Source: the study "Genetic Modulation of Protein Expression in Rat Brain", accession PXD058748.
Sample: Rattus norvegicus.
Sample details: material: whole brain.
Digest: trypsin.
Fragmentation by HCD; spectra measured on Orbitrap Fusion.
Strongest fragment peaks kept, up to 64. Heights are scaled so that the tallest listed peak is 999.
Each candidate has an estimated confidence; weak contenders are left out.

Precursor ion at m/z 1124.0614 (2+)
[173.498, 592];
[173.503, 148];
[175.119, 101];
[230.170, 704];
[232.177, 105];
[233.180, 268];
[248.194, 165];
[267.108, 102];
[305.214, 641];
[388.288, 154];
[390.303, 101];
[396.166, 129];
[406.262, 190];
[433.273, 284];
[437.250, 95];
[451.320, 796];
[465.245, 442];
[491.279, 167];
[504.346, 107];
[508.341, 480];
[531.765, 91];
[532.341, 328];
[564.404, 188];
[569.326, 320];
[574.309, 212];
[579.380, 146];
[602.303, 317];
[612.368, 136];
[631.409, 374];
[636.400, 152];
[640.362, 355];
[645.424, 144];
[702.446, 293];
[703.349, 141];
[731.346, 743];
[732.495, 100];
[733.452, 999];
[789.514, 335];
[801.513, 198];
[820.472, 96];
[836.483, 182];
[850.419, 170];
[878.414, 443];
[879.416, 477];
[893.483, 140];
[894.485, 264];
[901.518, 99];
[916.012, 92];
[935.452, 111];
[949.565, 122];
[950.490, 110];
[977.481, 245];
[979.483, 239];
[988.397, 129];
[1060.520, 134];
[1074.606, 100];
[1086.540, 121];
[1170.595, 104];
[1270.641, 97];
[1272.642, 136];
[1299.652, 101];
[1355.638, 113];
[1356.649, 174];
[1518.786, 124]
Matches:
1. [+304.2071]-C[+57.0215]HEFVTFEC[+57.0215]PGAGK[+304.2071] | confident
Mass error: -1.2 ppm | Matched intensity: 44% | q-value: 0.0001 | Neutral mass: 2246.108 Da
Ions assigned:
[173.498, 592] = ?;
[173.503, 148] = ?;
[175.119, 101] = ?;
[230.170, 704] = ?;
[232.177, 105] = ?;
[233.180, 268] = ?;
[248.194, 165] = ?;
[267.108, 102] = ?;
[305.214, 641] = whole tag;
[388.288, 154] = ?;
[390.303, 101] = ?;
[396.166, 129] = ?;
[406.262, 190] = ?;
[433.273, 284] = ?;
[437.250, 95] = a1;
[451.320, 796] = y1;
[465.245, 442] = b1;
[491.279, 167] = ?;
[504.346, 107] = ?;
[508.341, 480] = y2;
[531.765, 91] = ?;
[532.341, 328] = ?;
[564.404, 188] = ?;
[569.326, 320] = ?;
[574.309, 212] = a2;
[579.380, 146] = y3;
[602.303, 317] = b2;
[612.368, 136] = ?;
[631.409, 374] = ?;
[636.400, 152] = y4;
[640.362, 355] = ?;
[645.424, 144] = ?;
[702.446, 293] = ?;
[703.349, 141] = a3;
[731.346, 743] = b3;
[732.495, 100] = ?;
[733.452, 999] = y5;
[789.514, 335] = ?;
[801.513, 198] = ?;
[820.472, 96] = ?;
[836.483, 182] = ?;
[850.419, 170] = a4;
[878.414, 443] = b4;
[879.416, 477] = b4 M+1;
[893.483, 140] = y6;
[894.485, 264] = ?;
[901.518, 99] = ?;
[916.012, 92] = ?;
[935.452, 111] = ?;
[949.565, 122] = ?;
[950.490, 110] = ?;
[977.481, 245] = b5;
[979.483, 239] = ?;
[988.397, 129] = ?;
[1060.520, 134] = b6-H2O;
[1074.606, 100] = ?;
[1086.540, 121] = ?;
[1170.595, 104] = ?;
[1270.641, 97] = y9;
[1272.642, 136] = ?;
[1299.652, 101] = ?;
[1355.638, 113] = ?;
[1356.649, 174] = ?;
[1518.786, 124] = ?